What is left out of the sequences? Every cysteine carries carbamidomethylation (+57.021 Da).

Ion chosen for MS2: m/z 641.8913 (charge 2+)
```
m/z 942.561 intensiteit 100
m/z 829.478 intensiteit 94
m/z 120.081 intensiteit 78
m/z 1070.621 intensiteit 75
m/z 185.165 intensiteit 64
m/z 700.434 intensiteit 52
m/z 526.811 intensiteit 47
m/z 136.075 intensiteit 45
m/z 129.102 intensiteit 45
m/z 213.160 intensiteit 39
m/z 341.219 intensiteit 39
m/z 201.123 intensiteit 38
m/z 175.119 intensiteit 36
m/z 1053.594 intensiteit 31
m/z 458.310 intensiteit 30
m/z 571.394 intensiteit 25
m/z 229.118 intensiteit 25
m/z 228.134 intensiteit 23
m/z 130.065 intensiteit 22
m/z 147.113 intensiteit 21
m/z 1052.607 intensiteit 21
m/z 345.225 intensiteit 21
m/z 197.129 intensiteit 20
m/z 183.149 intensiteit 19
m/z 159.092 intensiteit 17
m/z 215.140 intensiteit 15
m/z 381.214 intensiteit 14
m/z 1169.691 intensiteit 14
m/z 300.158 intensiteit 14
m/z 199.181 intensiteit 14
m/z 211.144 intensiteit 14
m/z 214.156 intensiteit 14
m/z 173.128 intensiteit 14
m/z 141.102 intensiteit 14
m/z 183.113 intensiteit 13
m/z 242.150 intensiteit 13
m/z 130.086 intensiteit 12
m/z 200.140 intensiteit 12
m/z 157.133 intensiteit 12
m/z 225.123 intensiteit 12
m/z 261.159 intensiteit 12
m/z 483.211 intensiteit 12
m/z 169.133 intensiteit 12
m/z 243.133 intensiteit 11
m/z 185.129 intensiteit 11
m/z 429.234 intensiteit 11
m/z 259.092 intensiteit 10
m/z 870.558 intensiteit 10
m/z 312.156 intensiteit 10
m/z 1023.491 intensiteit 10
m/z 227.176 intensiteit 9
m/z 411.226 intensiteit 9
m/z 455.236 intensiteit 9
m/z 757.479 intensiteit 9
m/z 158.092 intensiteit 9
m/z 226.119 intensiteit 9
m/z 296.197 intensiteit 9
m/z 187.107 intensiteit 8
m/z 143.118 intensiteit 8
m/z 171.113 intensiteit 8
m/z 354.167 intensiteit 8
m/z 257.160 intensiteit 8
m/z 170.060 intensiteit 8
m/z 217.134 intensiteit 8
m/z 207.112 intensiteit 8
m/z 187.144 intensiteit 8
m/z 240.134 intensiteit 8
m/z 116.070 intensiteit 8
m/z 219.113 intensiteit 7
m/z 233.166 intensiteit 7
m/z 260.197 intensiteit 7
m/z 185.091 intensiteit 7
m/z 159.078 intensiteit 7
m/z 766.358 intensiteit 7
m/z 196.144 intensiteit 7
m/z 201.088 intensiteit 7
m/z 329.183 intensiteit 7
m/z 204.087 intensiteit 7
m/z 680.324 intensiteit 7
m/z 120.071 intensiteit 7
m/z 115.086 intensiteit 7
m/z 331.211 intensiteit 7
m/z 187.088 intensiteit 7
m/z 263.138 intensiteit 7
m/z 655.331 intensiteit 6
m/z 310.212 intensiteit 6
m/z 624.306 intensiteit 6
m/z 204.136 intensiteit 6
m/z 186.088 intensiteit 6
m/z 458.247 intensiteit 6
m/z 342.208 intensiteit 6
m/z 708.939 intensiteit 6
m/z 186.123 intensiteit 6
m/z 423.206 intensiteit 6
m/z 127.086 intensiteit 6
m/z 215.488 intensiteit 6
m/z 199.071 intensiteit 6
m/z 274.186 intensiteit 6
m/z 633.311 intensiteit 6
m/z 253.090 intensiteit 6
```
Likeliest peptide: IVQLEELLAVR (99%)
Molecular formula: C58H103N15O17
Monoisotopic mass: 1281.7656 Da
Precursor mass error: +1.9 ppm
Share of listed intensity explained: 53%
Bond coverage: 10 of 10
Residues the ladder does not order: none
Interpreted peaks: 143.118 (int(AV-CO)), 157.133 (int(LA-CO)), 158.092 (y1-NH3), 171.113 (int(AV)), 175.119 (y1), 185.129 (int(LA)), 185.165 (a2), 199.181 (int(LL-CO)), 200.140 (int(VQ-CO)), 213.160 (b2), 214.156 (int(QL-CO)), 215.140 (int(LE-CO)), 225.123 (int(LE-H2O)), 227.176 (int(LL)), 228.134 (int(VQ)), 242.150 (int(QL)), 243.133 (int(LE)), 257.160 (y2-NH3), 259.092 (int(EE)), 274.186 (y2), 341.219 (b3), 342.208 (y6-NH3++), 345.225 (y3), 458.310 (y4), 526.811 (y9-H2O++), 571.394 (y5), 700.434 (y6), 829.478 (y7), 942.561 (y8), 1052.607 (y9-H2O), 1053.594 (y9-NH3), 1070.621 (y9), 1169.691 (y10)

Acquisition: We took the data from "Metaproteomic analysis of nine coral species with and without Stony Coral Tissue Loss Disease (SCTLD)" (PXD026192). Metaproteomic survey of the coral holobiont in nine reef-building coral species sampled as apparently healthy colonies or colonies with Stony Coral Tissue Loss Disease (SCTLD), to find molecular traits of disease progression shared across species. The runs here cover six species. Recorded for this sample: organism: Dichocoenia stokesii; material: coral nubbin (tissue with skeleton). Digestion: trypsin. Acquisition instrument: Orbitrap Fusion Lumos.